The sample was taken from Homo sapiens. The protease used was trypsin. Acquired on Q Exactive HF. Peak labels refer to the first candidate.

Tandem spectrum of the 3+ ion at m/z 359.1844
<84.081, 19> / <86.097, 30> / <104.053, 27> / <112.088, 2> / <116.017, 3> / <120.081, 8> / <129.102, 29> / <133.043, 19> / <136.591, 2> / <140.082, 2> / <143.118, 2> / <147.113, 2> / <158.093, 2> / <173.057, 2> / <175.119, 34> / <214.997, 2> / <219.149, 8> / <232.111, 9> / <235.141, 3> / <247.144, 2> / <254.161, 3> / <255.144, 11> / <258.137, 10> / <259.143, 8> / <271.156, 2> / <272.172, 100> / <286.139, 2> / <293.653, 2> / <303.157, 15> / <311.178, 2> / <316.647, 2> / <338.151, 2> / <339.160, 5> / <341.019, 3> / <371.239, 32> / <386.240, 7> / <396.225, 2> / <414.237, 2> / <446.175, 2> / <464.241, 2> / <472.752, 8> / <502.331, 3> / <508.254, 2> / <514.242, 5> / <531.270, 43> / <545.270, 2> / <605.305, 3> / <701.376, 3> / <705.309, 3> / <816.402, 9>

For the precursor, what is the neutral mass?
Taking the proton mass 1.00728 off the m/z and then multiplying by 3 gives 1074.531 Da.

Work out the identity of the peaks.
175.12: y1 +R, 272.17: y2 +P, 136.59: y2++, 371.24: y3 +V, 531.27: y4 +C(+57.02), 701.38: y6 +GL, 816.40: y7 +D, 472.75: y8++ +K, 545.27: b5, 705.31: b6 +C(+57.02), 158.09: y1-NH3, 254.16: y2-H2O, 255.14: y2-NH3, 514.24: y4-NH3, 464.24: y8-NH3++, 173.06: internal DG, 286.14: internal DGL, 414.24: internal KDGL, 84.08: immonium K-NH3, 86.10: immonium L/I, 104.05: immonium M, 112.09: immonium R-NH3, 133.04: immonium C(cam)

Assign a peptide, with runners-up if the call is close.
MKDGLC(+57.02)VPR - 99%

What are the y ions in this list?
y1, y2, y3, y4, y6, y7 and y8.

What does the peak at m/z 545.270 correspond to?
The identity of the m/z 545.270 peak is b5: the first 5 residues (MKDGL), charge 1+.